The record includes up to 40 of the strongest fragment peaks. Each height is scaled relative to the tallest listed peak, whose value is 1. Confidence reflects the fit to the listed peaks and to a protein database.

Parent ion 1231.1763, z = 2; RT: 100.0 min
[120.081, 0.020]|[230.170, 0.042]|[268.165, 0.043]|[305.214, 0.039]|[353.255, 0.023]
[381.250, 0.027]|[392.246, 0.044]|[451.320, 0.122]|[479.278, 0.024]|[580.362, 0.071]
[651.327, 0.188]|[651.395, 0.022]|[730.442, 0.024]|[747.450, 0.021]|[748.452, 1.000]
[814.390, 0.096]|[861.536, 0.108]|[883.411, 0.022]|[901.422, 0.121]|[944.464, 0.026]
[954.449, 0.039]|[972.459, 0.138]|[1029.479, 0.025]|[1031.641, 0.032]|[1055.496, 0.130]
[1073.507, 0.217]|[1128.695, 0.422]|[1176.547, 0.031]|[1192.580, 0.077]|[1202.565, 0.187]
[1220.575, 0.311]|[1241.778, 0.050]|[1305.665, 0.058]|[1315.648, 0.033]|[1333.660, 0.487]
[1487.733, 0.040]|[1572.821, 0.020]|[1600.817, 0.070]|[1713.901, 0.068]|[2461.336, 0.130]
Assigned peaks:
451.32 y1 +K(tmtpro)
580.36 y2 +E
651.40 y3 +A
748.45 y4 +P
861.54 y5 +I
1031.64 y7 +GL
1128.70 y8 +P
1241.78 y9 +L
392.25 b1 +(tmtpro)-S
479.28 b2 +S
651.33 b4 +GD
814.39 b5 +Y
901.42 b6 +S
972.46 b7 +A
1073.51 b8 +T
1220.58 b9 +F
1333.66 b10 +L
1487.73 b12 +PG
1600.82 b13 +L
1713.90 b14 +I
730.44 y4-H2O
883.41 b6-H2O
954.45 b7-H2O
1055.50 b8-H2O
1202.57 b9-H2O
1315.65 b10-H2O
944.46 a7
1192.58 a9
1305.67 a10
1572.82 a13
2461.34 precursor
268.17 internal LPG
381.25 internal LPGL
120.08 imm F
305.21 whole tag
Best candidate: (tmtpro)-SSGDYSATFLPGLIPAEK(tmtpro)
Match probability: 99%
Elemental formula: C100[13C]14H179N21[15N]4O34; Mass error: -0.7 ppm; Share of listed intensity explained: 97%; Backbone bonds with an ion: 16 of 17; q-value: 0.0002; Protein match: Deubiquitinating protein VCPIP1 (Vcpip1, Q8CF97); Location: 313-330; Protein's organism: Rattus norvegicus; Precursor neutral mass: 2460.338 Da; Order not shown by the fragments: G3-D4

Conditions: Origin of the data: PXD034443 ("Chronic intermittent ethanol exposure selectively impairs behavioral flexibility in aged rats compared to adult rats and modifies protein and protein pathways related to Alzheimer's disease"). Taxon: Rattus norvegicus. Recorded for this sample: material: hippocampus; time: young adult (8 weeks old at start); tmt mix: ethanol gavage and water gavage rats; fraction: 8. Enzyme: trypsin. Instrument for these spectra: Q Exactive HF.